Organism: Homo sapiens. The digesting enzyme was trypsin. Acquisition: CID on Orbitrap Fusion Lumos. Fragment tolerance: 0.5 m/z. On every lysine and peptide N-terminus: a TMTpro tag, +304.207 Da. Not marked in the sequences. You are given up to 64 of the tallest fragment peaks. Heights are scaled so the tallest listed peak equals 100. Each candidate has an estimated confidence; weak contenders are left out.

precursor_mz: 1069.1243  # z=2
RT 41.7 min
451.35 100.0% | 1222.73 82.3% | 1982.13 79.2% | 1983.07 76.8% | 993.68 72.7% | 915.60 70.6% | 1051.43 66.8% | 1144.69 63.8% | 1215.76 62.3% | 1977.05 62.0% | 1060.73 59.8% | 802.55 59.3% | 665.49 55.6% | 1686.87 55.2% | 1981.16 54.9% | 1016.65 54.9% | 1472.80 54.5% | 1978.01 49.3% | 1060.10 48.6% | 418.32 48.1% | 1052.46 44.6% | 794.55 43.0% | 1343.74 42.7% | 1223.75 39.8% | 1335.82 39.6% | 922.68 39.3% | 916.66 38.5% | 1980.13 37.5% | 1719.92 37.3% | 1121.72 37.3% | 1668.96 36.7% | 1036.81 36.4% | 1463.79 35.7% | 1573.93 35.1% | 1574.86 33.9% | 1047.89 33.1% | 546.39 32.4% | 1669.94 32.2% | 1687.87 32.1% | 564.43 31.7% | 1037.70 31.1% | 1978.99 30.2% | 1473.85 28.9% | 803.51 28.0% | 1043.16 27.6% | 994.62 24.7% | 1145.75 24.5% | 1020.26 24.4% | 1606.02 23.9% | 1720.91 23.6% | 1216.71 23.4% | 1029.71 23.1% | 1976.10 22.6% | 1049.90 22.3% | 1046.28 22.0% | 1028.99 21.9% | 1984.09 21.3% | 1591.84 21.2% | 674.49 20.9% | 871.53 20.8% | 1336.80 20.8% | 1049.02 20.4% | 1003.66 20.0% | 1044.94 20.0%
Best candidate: LQQQLTQAQETLK (very strong, 99%)
Mods: only the fixed ones
Elemental formula: C81[13C]14H163N21[15N]4O29
Cleavages seen: 12 of 12
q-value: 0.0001
Taxon: Homo sapiens
Observed mass: 2136.234 Da
Assigned peaks: 451.35 y1 +K | 564.43 y2 +L | 665.49 y3 +T | 794.55 y4 +E | 922.68 y5 +Q | 993.68 y6 +A | 1121.72 y7 +Q | 1222.73 y8 +T | 1335.82 y9 +L | 1463.79 y10 +Q | 1591.84 y11 +Q | 1719.92 y12 +Q | 418.32 b1 +L | 546.39 b2 +Q | 674.49 b3 +Q | 802.55 b4 +Q | 915.60 b5 +L | 1016.65 b6 +T | 1144.69 b7 +Q | 1215.76 b8 +A | 1343.74 b9 +Q | 1472.80 b10 +E | 1573.93 b11 +T | 1686.87 b12 +L | 1668.96 b12-H2O | 1060.10 prec-H2O^2+ | 803.51 b4 13C | 916.66 b5 13C | 994.62 y6 13C | 1145.75 b7 13C | 1216.71 b8 13C | 1223.75 y8 13C | 1336.80 y9 13C | 1473.85 b10 13C | 1574.86 b11 13C | 1669.94 b12-H2O 13C | 1687.87 b12 13C | 1720.91 y12 13C